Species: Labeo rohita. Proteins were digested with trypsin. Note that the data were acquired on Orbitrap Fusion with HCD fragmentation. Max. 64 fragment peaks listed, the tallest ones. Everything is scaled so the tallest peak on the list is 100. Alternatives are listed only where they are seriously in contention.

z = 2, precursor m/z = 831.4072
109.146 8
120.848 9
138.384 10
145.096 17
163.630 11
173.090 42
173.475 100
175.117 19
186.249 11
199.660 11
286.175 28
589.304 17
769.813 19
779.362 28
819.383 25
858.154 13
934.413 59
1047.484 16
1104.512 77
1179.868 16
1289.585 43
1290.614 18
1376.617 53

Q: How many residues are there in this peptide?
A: It contains 16 residues.

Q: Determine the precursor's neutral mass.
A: Evaluating 2 × (m/z − 1.00728) gives 1660.800 Da.

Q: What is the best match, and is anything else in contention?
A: TAISGQGLDTETQGQR
ID confidence: near certain
Also possible: -

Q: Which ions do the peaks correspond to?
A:
145.096 → a_2
173.090 → b_2
175.117 → y_1
286.175 → b_3
589.304 → y_5
819.383 → y_7
934.413 → y_8
1047.484 → y_9
1104.512 → y_10
1289.585 → y_12
1376.617 → y_13

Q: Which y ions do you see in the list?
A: y1, y5, y7, y8, y9, y10, y12 and y13.

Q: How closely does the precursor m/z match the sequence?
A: Calc. m/z 831.4081, error -1.1 ppm.